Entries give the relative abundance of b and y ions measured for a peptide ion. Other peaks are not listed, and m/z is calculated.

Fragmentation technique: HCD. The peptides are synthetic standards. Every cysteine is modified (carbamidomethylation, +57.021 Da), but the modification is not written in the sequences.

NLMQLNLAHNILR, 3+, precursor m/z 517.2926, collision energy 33
175.119 250 y1
228.134 719 b2
288.203 120 y2
326.698 180 y5 2+
359.175 170 b3
362.217 110 y6 2+
401.287 100 y3
418.759 110 y7 2+
475.780 290 y8 2+
487.233 80 b4
515.330 370 y4
532.322 549 y9 2+
596.352 340 y10 2+
600.317 60 b5
652.389 719 y5
661.872 869 y11 2+
718.414 30 y12 2+
723.426 999 y6
836.510 310 y7
950.553 599 y8
1063.637 460 y9
1149.583 10 b10
1191.696 30 y10

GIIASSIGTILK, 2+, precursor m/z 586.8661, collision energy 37
147.113 220 y1
171.113 769 b2
260.197 410 y2
284.197 649 b3
355.234 90 b4
373.281 270 y3
442.266 20 b5
474.329 180 y4
529.298 30 b6
531.350 619 y5
644.434 280 y6
731.466 330 y7
818.498 949 y8
889.535 999 y9
1002.619 220 y10

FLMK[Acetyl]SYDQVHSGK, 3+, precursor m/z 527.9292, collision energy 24
147.113 10 y1
204.134 10 y2
261.160 180 b2
291.166 40 y3
385.693 10 y7 2+
428.225 60 y4
467.225 30 y8 2+
510.741 140 y9 2+
527.294 230 y5
562.306 30 b4
595.794 240 y10 2+
649.338 10 b5
655.352 20 y6
661.314 999 y11 2+
717.856 170 y12 2+
770.379 40 y7
933.442 10 y8
1020.474 90 y9

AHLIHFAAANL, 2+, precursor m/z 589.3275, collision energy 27
132.102 87 y1
209.103 543 b2
246.145 456 y2
317.182 109 y3
322.187 217 b3
360.203 109 b6 2+
388.219 65 y4
395.722 369 b7 2+
431.240 825 b8 2+
435.271 87 b4
459.256 22 y5
466.759 673 b9 2+
523.780 999 b10 2+
553.809 65 y10 2+
572.330 195 b5
719.399 195 b6
743.383 87 y7
790.436 239 b7
856.468 65 y8
861.473 326 b8
932.510 565 b9
969.552 217 y9
1046.553 152 b10

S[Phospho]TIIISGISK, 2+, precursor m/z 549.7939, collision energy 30
147.113 60 y1
234.145 110 y2
269.053 20 b2
347.229 20 y3
359.229 20 y7 2+
382.137 140 b3
404.250 80 y4
415.771 20 y8 2+
466.295 10 y9 2+
491.282 290 y5
495.221 20 b4
604.366 599 y6
717.451 999 y7
830.535 130 y8
931.582 30 y9

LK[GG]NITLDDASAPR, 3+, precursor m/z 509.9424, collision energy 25
175.119 40 y1
251.143 30 y5 2+
272.172 130 y2
308.656 20 y6 2+
342.706 150 b5 2+
343.209 320 y3
356.229 70 b2
366.170 40 y7 2+
399.248 40 b6 2+
422.712 60 y8 2+
430.241 999 y4
456.761 60 b7 2+
470.272 80 b3
473.235 10 y9 2+
501.278 480 y5
514.275 130 b8 2+
549.793 40 b9 2+
583.356 330 b4
616.305 519 y6
684.404 549 b5
707.868 90 y12 2+
731.332 799 y7
797.488 140 b6
844.416 230 y8
912.515 70 b7
945.464 20 y9
1027.542 80 b8

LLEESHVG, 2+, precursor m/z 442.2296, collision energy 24
175.108 20 y2
227.175 519 b2
312.167 30 y3
329.146 20 y6 2+
355.179 10 b6 2+
356.218 50 b3
385.688 80 y7 2+
399.199 70 y4
404.714 30 b7 2+
485.261 20 b4
528.241 130 y5
657.284 999 y6
709.352 20 b6
770.368 180 y7

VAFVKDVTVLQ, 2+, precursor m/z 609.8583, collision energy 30
147.076 999 y1
171.113 100 b2
260.160 589 y2
318.181 120 b3
359.229 20 y3
417.250 50 b4
430.747 20 b8 2+
460.277 10 y4
480.282 10 b9 2+
545.345 20 b5
660.372 70 b6
759.440 110 b7
802.467 60 y7
860.488 170 b8
901.535 50 y8
959.556 290 b9
1048.604 60 y9
1072.640 100 b10
1119.641 20 y10

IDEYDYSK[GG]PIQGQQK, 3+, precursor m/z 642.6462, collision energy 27
147.113 40 y1
229.118 300 b2
275.171 40 y2
358.161 100 b3
399.727 220 y7 2+
403.230 40 y3
460.251 200 y4
520.796 80 y8 2+
521.224 40 b4
564.312 40 y9 2+
588.310 210 y5
636.251 40 b5
645.844 80 y10 2+
701.394 90 y6
703.357 130 y11 2+
784.889 130 y12 2+
798.447 999 y7
799.314 30 b6
849.410 190 y13 2+
906.924 280 y14 2+
1040.585 80 y8
1127.617 110 y9
1128.484 30 b8
1290.680 30 y10

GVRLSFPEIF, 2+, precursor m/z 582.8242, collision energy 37
166.086 210 y1
279.170 70 y2
313.198 30 b3
379.221 40 b7 2+
505.266 20 y4
513.314 50 b5
660.383 310 b6
886.478 999 b8
999.562 40 b9

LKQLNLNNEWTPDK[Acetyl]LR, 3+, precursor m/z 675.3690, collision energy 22
175.119 10 y1
242.186 40 b2
335.698 370 y5 2+
370.245 20 b3
386.222 140 y6 2+
458.309 20 y3
469.775 20 b8 2+
479.261 60 y7 2+
483.329 40 b4
534.296 150 b9 2+
573.336 20 y4
597.372 30 b5
600.804 10 y9 2+
627.336 140 b10 2+
657.826 20 y10 2+
670.388 999 y5
677.859 320 b11 2+
710.456 30 b6
714.367 20 y11 2+
771.436 390 y6
824.499 20 b7
891.960 20 y14 2+
938.542 20 b8
957.515 210 y7
1067.584 120 b9
1086.558 20 y8
1253.664 50 b10
1354.711 80 b11

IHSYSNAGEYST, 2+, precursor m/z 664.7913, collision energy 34
120.066 460 y1
207.098 639 y2
251.150 539 b2
338.182 230 b3
370.161 90 y3
387.182 80 b7 2+
415.693 40 b8 2+
480.215 60 b9 2+
501.246 80 b4
588.278 70 b5
702.321 220 b6
773.358 310 b7
828.337 30 y8
830.379 340 b8
959.422 999 b9
1122.485 190 b10
1209.517 30 b11